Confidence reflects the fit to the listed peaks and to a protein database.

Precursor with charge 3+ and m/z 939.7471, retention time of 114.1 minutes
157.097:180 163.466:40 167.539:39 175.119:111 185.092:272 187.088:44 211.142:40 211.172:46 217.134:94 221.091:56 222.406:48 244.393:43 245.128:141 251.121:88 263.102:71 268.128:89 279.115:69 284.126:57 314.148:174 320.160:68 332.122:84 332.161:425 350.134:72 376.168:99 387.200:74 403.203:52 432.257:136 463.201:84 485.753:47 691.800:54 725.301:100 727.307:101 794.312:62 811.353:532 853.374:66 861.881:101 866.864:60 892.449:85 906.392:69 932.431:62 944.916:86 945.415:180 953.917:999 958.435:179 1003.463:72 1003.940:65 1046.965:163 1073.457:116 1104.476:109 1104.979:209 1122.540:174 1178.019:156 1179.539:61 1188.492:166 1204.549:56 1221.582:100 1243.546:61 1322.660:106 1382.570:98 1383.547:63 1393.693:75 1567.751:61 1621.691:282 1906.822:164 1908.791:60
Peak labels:
- 175.12: y1 +R
- 958.44: y8
- 1073.46: y9 +D
- 1188.49: y10 +D
- 1382.57: y11 +H(cam)
- 691.80: y11^2
- 727.31: y12^2 +A
- 1621.69: y14 +PA
- 811.35: y14^2
- 861.88: y15^2 +T
- 1906.82: y17 +PS
- 953.92: y17^2
- 1003.46: y18^2 +V
- 1046.97: y19^2 +S
- 1178.02: y21^2 +FD
- 1243.55: y22^2 +M
- 185.09: b2 +SP
- 332.16: b3 +F
- 463.20: b4 +M
- 725.30: b6 +FD
- 1003.94: b18^2
- 1104.48: b20^2 +SN
- 245.13: y2-NH3
- 853.37: y15-NH3^2
- 944.92: y17-H2O^2
- 945.42: y17-NH3^2
- 314.15: b3-H2O
- 794.31: b7-H2O
- 157.10: a2
- 251.12: internal-FM-CO
- 263.10: internal-FD
- 279.12: internal-FM
- 332.12: internal-FDS-H2O
- 350.13: internal-FDS
- 376.17: internal-PFM
- 1104.98: b20^2 isotope
Proposed peptide: SPFMFDSVPSTPAAH(cam)DDFSNNSFSR
Estimated confidence: 0.90
Mods: carbamidomethylation on H15 | Calculated monoisotopic mass: 2816.2137 Da | Bonds covered: 16 of 24 | Order taken from the database: S1-P2, F5-D6, P9-S10, P12-A13, S19-N20, N21-S24

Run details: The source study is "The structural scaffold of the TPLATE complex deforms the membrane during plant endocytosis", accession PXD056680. This sample is of Arabidopsis thaliana origin. Digest: trypsin.